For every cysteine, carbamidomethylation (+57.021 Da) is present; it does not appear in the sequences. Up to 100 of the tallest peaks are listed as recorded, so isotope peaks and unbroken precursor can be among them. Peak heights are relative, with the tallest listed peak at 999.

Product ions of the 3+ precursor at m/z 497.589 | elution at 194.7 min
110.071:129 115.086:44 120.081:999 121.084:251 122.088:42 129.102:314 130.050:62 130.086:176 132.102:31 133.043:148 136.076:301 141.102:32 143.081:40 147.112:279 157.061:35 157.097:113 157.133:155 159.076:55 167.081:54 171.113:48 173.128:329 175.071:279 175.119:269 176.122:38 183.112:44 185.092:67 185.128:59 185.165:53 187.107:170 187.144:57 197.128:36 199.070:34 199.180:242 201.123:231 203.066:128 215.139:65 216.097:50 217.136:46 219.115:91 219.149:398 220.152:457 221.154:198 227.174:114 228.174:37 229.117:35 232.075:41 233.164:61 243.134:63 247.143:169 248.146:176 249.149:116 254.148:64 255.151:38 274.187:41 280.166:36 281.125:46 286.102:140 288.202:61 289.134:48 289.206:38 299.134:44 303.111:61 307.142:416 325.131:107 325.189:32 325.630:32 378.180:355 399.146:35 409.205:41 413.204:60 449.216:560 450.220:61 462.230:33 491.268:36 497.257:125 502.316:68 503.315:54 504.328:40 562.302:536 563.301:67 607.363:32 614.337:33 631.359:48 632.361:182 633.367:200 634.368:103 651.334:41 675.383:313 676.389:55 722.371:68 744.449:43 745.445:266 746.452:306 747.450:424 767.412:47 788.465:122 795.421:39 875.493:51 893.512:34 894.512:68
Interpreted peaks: y1 +K = 147.11; y2 +C = 307.14; y3 +A = 378.18; y4 +A = 449.22; y5 +L = 562.30; y6 +I = 675.38; y7 +L = 788.47; y8 +S = 875.49; b2 +DS = 203.07; y1-H2O = 129.10; y1-NH3 = 130.09; y2-H2O = 289.13; b3-H2O = 286.10; a2 = 175.07; NPS-H2O internal = 281.13; NPS internal = 299.13; AAC internal = 303.11; imm(C(cam)) = 133.04; y4 13C = 450.22; y5 13C = 563.30; y6 13C = 676.39
Rank 1: DSTTNPSLILAACK
Est. probability: 99%
Modifications: only the fixed ones; Cleavages seen: 9 of 13; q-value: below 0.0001; Protein: Transaldolase (TRIADDRAFT_38460, B3SBL6); Precursor neutral mass: 1489.745 Da; Order taken from the database: D1-S2, T3-P6

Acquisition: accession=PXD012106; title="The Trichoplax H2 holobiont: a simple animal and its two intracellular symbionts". Species of origin: Trichoplax sp. H2. Recorded for this sample: material: whole animals. The protease here was trypsin. Instrument: Q Exactive, HCD.